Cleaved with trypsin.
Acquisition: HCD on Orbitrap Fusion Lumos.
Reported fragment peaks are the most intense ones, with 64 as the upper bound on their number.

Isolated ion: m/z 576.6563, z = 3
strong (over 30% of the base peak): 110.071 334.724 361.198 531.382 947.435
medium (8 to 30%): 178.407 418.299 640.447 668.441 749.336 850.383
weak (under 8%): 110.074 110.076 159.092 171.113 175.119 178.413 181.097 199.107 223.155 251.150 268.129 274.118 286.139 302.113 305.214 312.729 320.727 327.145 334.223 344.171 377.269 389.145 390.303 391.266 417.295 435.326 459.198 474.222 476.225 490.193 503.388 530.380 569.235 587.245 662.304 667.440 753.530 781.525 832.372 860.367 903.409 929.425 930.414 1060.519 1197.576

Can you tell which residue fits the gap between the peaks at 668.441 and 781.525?
gap=113.084; residue=leucine or isoleucine (L/I); residue mass=113.084

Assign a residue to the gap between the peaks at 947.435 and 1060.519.
Gap 113.084: leucine or isoleucine (L/I), residue mass 113.084.

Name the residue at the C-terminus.
Arginine, written R.

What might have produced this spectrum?
[+304.2071]-ILHLPTSWDWR, firm

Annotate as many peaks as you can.
b2 at 531.38, y7 at 947.44, y2 at 361.20, immonium H at 110.07, b3++ at 334.72, b3 at 668.44, b1 at 418.30, y6 at 850.38, y5 at 749.34, a3 at 640.45, int. PTSWD at 587.25, y1 at 175.12, y7-H2O at 929.43, y8 at 1060.52, a1 at 390.30, y7++ at 474.22, b4 at 781.53, int. PT-CO at 171.11, y2-NH3 at 344.17, y7-NH3 at 930.41, y4 at 662.30, a4 at 753.53, int. PT at 199.11, int. PTS-H2O at 268.13, a2 at 503.39, b4++ at 391.27, y3 at 476.23, immonium W at 159.09, int. LH-CO at 223.16, intact tag at 305.21, int. PTS at 286.14, int. SWD at 389.15, int. LH at 251.15, int. WD at 302.11, y9 at 1197.58, int. PT-H2O at 181.10, int. SW at 274.12, y6-H2O at 832.37, int. TSWD at 490.19, y3-NH3 at 459.20